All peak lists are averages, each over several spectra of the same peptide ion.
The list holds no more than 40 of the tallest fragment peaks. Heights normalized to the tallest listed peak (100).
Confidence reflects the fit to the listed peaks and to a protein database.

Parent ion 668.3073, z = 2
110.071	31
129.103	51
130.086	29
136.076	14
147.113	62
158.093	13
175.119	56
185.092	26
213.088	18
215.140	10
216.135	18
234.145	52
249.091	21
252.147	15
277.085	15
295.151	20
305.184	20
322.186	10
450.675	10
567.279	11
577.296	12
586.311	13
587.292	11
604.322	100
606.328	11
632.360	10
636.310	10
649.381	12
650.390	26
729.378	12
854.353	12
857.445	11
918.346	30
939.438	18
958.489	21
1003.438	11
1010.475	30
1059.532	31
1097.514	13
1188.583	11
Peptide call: M[Oxidation]ETTQTSTIASK with a sodium ion in place of a proton (+21.982 Da) (unlocalised) [98%]
Peak labels:
129.103: y1-H2O+
130.086: y1-NH3+
147.113: y1+
216.135: y2-H2O+
234.145: y2+
305.184: y3+
606.328: y6+
636.310: precursor-CH4SO++
854.353: b8-CH4SO+
918.346: b8+
1188.583: y11+

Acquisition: Organism(s): Escherichia coli. Acquired with HCD fragmentation.